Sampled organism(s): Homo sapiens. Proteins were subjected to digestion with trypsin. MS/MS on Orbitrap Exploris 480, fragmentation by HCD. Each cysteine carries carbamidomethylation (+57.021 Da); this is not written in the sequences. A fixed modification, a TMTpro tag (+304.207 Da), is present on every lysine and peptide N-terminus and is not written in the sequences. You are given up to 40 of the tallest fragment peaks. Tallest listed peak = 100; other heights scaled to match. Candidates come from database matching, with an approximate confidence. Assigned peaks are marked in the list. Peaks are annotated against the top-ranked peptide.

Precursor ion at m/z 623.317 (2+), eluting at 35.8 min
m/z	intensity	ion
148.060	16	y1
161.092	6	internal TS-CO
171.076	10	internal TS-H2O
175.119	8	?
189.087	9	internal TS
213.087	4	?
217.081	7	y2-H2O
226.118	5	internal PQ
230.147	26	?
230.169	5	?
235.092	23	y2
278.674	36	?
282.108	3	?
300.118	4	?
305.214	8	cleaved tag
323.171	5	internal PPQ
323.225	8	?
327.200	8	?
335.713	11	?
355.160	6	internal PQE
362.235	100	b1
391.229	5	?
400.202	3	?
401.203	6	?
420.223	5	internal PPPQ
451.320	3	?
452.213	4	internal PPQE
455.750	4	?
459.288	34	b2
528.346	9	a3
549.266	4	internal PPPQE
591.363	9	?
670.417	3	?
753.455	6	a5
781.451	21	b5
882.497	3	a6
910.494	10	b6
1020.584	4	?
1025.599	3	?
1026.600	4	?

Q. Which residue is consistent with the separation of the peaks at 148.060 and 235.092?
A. The gap amounts to 87.032; the matching residue is serine (S) at residue mass 87.032.

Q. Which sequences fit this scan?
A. GPPPQETSQ(deam), probability 99%

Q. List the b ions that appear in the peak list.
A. b1, b2, b5 and b6.

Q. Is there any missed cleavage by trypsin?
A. Missed cleavages: none.